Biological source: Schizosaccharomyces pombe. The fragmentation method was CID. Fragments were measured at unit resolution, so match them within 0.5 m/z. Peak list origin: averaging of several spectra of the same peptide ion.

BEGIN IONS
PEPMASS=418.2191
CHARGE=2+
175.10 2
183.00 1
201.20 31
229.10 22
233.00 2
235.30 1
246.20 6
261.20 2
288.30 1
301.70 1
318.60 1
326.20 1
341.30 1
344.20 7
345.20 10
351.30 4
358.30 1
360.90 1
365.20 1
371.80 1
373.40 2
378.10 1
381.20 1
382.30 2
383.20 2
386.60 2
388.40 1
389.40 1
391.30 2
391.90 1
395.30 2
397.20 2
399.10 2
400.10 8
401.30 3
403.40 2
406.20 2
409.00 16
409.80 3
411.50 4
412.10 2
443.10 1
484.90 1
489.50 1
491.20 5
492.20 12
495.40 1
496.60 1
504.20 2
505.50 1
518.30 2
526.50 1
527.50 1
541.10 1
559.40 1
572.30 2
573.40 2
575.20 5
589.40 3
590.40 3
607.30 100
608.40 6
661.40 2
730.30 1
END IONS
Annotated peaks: 175.10 y1 | 246.20 y2 | 345.20 y3 | 492.20 y4 | 607.30 y5 | 229.10 b2 | 344.20 b3 | 491.20 b4 | 589.40 y5-H2O | 572.30 b5-H2O | 201.20 a2 | 409.00 p-H2O^2 | 608.40 y5 isotope
Ranked matches:
1. DIDFVAR: 0.99
Elemental formula: C37H58N10O12; Monoisotopic mass: 834.4236 Da; Explained intensity: 70%; Cleavages seen: 5 of 6; Source protein: ATP-binding cassette transporter abc2 (abc2, Q10185); Residues: 616-622; Species: Schizosaccharomyces pombe; Order not fixed by the main ion series: D1-I2